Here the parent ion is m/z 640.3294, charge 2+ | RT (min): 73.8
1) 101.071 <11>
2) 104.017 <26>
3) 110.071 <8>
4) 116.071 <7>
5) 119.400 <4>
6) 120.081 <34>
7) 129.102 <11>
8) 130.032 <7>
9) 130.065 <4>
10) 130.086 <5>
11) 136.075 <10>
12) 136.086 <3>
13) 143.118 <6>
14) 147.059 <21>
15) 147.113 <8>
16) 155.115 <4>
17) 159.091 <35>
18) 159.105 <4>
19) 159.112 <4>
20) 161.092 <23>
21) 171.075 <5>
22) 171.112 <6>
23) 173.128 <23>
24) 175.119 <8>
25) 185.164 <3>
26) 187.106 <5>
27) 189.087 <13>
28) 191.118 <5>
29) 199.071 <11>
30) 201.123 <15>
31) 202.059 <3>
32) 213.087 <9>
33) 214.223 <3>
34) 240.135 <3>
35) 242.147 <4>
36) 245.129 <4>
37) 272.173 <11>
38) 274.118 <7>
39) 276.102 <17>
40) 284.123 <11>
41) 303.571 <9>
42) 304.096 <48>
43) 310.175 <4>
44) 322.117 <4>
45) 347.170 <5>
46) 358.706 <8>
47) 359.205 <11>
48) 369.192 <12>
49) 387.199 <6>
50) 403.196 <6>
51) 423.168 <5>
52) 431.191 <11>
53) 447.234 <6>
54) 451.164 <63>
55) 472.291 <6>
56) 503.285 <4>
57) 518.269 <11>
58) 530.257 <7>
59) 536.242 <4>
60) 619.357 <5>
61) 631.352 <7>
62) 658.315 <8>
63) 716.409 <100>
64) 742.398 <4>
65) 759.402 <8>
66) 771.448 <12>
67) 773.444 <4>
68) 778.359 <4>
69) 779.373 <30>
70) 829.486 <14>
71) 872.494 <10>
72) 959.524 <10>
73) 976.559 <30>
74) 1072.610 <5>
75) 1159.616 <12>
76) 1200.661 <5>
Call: C[Propionamide]EFLPFLSPR, secure, 99%
Modifications: propionamide on C1; Monoisotopic mass: 1278.6431 Da; Share of listed intensity explained: 48%; Bond coverage: 8 of 9; Precursor neutral mass: 1278.644 Da; Order taken from the database: C1-E2
Peak identities: [(120.081, "Imm-F"), (147.059, "a1"), (173.128, "internal LS-CO"), (175.119, "y1"), (201.123, "internal LS"), (245.129, "internal PF"), (272.173, "y2"), (276.102, "a2"), (304.096, "b2"), (358.706, "y6(2+)"), (359.205, "y3"), (423.168, "a3"), (451.164, "b3"), (472.291, "y4"), (619.357, "y5"), (716.409, "y6"), (829.486, "y7"), (959.524, "y8-NH3"), (976.559, "y8")]
Likely interfering peptide: TSPDAFVQLSLQLAHYK (3+), giving y1 147.113, b2 189.087, y2 310.175, y3 447.234, y4 518.269, y5 631.352, y7 872.494, y9 1072.610

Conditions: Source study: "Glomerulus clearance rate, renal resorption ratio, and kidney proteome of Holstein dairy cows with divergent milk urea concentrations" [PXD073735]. Sample organism: Bos taurus. Digestion was done with trypsin. Instrument for these spectra: Q Exactive HF.